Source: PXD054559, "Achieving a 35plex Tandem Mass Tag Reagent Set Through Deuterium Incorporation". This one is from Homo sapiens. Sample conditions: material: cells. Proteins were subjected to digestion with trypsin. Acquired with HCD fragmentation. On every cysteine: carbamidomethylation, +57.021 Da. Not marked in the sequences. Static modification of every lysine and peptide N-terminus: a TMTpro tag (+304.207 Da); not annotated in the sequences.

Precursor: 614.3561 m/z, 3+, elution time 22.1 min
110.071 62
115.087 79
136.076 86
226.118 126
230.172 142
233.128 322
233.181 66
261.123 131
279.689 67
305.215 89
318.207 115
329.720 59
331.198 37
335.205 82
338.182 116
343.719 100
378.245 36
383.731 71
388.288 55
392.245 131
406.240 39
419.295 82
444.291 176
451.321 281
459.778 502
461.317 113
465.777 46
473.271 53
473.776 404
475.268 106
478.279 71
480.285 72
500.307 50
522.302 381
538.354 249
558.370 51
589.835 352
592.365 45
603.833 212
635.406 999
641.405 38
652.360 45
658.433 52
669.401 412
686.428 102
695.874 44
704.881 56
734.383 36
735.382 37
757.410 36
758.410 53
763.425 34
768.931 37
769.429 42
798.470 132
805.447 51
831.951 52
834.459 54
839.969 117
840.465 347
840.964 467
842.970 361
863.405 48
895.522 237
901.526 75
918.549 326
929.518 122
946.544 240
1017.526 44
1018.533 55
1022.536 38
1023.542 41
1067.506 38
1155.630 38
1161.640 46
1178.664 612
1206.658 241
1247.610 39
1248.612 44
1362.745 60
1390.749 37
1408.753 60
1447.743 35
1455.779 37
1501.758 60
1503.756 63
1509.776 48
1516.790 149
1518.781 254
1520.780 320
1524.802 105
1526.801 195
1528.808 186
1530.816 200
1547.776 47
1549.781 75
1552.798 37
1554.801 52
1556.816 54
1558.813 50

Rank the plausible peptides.
RPQPYPYPSK (0.99)

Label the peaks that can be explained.
136.076 immonium Y, 279.689 b2^2, 305.215 tag ion, 318.207 y3^2, 335.205 b3-17^2, 343.719 b3^2, 383.731 b4-17^2, 392.245 b4^2, 451.321 y1, 461.317 b1, 473.776 b5^2, 522.302 b6^2, 538.354 y2, 558.370 b2, 603.833 b7^2, 635.406 y3, 652.360 b8^2, 658.433 a3, 669.401 b3-17, 686.428 b3, 695.874 b9^2, 798.470 y4, 895.522 y5, 918.549 a5, 929.518 b5-17, 946.544 b5, 1155.630 y7, 1178.664 a7, 1206.658 b7, 1362.745 y9-18, 1390.749 b9

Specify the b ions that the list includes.
b1, b2, b3, b4, b5, b6, b7, b8 and b9.

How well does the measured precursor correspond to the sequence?
Using the theoretical m/z of 614.3570, one obtains an error of -1.5 ppm.

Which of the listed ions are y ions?
y1, y2, y3, y4, y5 and y7.

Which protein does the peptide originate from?
Thioredoxin-related transmembrane protein 1 (TMX1, Q9H3N1), residues 213 to 222.